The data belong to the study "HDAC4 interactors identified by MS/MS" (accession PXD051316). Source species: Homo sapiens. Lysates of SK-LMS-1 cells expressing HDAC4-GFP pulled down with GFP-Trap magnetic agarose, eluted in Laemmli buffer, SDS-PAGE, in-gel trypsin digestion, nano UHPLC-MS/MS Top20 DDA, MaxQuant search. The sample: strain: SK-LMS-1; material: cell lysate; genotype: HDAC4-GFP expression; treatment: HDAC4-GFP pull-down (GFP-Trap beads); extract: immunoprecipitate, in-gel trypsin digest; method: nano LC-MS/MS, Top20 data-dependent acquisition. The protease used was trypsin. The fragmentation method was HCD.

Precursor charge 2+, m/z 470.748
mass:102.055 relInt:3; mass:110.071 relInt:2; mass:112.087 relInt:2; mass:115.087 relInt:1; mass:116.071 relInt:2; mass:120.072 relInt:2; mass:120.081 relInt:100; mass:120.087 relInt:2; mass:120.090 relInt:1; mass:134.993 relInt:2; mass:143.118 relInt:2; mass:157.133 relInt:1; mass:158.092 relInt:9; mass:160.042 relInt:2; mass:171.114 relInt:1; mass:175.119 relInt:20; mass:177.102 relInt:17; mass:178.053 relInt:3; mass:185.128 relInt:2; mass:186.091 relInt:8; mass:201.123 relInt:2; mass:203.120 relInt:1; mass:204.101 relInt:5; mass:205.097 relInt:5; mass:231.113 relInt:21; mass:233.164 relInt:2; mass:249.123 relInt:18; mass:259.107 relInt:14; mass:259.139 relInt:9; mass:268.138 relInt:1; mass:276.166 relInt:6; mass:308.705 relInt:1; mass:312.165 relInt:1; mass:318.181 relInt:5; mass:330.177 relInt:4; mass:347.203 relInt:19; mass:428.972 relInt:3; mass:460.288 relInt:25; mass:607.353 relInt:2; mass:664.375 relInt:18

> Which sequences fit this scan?
EFGFLATR [very strong, 99%]

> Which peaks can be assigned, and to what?
120.08: Imm-F
460.29: y4+
175.12: y1+
347.20: y3+
664.38: y6+
249.12: a2+
177.10: int. FG-CO
259.11: b2-H2O+
158.09: y1-NH3+
259.14: y2-NH3+
276.17: y2+
205.10: int. FG
318.18: int. GFL
330.18: y3-NH3+
102.06: a1+
607.35: y5+
112.09: Imm-R-NH3
185.13: int. LA
157.13: int. LA-CO

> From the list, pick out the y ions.
y1, y2, y3, y4, y5 and y6.

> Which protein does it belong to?
Kinase D-interacting substrate of 220 kDa (KIDINS220, Q9ULH0), residues 628 to 635.